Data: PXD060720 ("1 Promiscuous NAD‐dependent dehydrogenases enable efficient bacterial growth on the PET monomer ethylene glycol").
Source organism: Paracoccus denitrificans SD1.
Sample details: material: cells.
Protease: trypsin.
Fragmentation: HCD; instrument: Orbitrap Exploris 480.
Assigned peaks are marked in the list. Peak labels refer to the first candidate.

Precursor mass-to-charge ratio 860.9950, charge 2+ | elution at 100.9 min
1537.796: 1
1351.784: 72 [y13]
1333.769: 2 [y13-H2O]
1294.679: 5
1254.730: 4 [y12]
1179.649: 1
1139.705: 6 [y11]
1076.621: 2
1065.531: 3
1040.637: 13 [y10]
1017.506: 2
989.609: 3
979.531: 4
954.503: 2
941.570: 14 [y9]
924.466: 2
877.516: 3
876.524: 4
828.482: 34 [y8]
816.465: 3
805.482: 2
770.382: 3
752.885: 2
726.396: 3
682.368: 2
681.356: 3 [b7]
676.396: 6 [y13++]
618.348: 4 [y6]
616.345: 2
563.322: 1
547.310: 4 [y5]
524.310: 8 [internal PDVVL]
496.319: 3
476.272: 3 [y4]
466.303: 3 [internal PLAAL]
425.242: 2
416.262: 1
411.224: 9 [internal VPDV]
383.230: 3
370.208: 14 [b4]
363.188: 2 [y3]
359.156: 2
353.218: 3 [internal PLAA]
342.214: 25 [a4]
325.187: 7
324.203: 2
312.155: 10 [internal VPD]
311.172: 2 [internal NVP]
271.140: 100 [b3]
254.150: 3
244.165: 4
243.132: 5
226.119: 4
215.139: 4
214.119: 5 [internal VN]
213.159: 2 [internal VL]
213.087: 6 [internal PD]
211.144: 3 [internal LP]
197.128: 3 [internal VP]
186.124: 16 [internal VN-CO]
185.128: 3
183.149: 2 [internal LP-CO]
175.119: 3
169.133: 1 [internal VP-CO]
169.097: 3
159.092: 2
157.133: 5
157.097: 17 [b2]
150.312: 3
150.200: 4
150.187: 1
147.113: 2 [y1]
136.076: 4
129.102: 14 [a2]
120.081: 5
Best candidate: GVNVPDVVLPLAALSEK
P(correct): 0.99
Also possible: none
Modifications: none; Calculated mass: 1719.9771 Da; Cleavages seen: 13 of 16; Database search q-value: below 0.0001; Source protein: Pyruvate kinase (Pden_2276, A1B4C4); Position in protein: 158-174; Taxon: Paracoccus denitrificans; Neutral mass: 1719.975 Da
Looks chimeric with: ALSGVDSLYSILQMPK, 2+, precursor 861.46. Ions: 185.128 = b2; 244.165 = y2; 616.345 = y5; 816.465 = y7; 979.531 = y8; 1179.649 = y10; 1294.679 = y11; 1537.796 = y14